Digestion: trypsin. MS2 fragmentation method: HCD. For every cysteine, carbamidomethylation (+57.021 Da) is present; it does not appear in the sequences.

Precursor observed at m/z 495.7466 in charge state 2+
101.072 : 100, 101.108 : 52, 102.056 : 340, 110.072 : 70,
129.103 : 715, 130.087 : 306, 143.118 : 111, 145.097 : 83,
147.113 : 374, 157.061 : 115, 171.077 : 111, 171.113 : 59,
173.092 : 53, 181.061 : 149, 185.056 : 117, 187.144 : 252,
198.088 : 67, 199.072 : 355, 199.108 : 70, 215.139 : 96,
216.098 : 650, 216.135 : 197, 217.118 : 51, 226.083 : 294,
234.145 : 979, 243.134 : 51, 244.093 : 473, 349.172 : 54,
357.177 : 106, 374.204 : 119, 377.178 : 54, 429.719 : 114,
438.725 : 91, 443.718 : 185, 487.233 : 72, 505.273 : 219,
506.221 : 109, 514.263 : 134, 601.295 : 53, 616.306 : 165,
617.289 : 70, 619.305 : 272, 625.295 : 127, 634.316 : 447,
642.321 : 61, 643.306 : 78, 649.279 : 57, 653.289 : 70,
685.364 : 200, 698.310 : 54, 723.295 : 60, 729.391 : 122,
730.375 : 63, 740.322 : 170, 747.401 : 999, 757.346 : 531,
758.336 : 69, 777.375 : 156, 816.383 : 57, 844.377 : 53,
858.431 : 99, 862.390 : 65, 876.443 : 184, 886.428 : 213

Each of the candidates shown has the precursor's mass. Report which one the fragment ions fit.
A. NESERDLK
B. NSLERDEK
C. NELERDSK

C, sequence NELERDSK. The b and y ion matches total 7 for A, 4 for B and 14 for C.

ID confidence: confident, 99%
Ions assigned:
Imm-K 101.108
Imm-E 102.056
y1-H2O 129.103
y1-NH3 130.087
y1 147.113
internal EL-CO 215.139
a2 216.098
y2-H2O 216.135
y2-NH3 217.118
b2-H2O 226.083
y2 234.145
internal EL 243.134
b2 244.093
y3 349.172
b3 357.177
y6²⁺ 374.204
y7-H2O²⁺ 429.719
y7²⁺ 438.725
precursor-NH3²⁺ 487.233
y4 505.273
internal LERD 514.263
y5-H2O 616.306
y5-NH3 617.289
b5-NH3 625.295
y5 634.316
b5 642.321
y6-H2O 729.391
y6-NH3 730.375
b6-NH3 740.322
y6 747.401
b6 757.346
a7 816.383
b7 844.377
y7-H2O 858.431
y7 876.443